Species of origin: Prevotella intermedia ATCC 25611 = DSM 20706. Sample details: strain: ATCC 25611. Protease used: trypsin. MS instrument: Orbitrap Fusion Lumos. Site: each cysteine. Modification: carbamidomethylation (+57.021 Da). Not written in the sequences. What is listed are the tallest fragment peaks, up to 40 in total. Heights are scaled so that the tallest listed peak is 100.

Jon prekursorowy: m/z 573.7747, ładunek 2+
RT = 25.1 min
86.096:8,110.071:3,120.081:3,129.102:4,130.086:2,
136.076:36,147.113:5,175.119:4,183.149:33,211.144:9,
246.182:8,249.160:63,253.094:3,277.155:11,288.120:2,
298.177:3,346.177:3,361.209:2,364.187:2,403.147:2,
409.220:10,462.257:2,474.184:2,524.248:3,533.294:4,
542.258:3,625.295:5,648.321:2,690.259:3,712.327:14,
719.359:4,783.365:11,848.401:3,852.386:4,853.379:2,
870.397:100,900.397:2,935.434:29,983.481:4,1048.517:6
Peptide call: YISASTDAYR, firm, 99%
Mods: none
Formula: C50H75N13O18
Calculated monoisotopic mass: 1145.5353 Da
Error: -0.4 ppm
Matched intensity: 67%
Bond coverage: 8 of 9
Measured neutral mass: 1145.535 Da
Labelled peaks:
86.096 immonium L/I
136.076 immonium Y
175.119 y1
249.160 a2
277.155 b2
288.120 int(TDA)
346.177 b3-H2O
364.187 b3
409.220 y3
524.248 y4
625.295 y5
712.327 y6
783.365 y7
852.386 y8-H2O
870.397 y8
983.481 y9